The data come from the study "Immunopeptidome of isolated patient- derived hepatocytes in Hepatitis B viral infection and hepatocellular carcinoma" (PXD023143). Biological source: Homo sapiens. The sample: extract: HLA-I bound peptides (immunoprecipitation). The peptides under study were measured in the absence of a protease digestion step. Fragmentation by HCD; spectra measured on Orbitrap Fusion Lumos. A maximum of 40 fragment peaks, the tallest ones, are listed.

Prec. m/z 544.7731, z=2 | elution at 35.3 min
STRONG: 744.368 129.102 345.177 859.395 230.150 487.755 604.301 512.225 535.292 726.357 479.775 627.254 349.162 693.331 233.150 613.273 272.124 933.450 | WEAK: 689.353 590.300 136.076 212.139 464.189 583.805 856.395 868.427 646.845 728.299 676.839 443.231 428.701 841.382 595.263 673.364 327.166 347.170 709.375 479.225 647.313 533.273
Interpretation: TKDPGGHYTL (confidence 0.99)
Intensity explained: 57%
Bond coverage: 7 of 9
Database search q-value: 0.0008
Protein match: Alanine--glyoxylate aminotransferase (AGXT, P21549)
Taxon: Homo sapiens
Measured neutral mass: 1087.532 Da
Order not shown by the fragments: T1-K2
Fragment ions: 136.076 [imm. Y], 212.139 [b2-H2O+], 230.150 [b2+], 233.150 [y2+], 327.166 [b3-H2O+], 345.177 [b3+], 347.170 [b7++], 349.162 [PGGH internal], 428.701 [b8++], 479.225 [b9++], 512.225 [PGGHY internal], 533.273 [y4+], 613.273 [PGGHYT internal], 647.313 [y6+], 693.331 [b7+], 726.357 [y7-H2O+], 744.368 [y7+], 841.382 [y8-H2O+], 856.395 [b8+], 859.395 [y8+]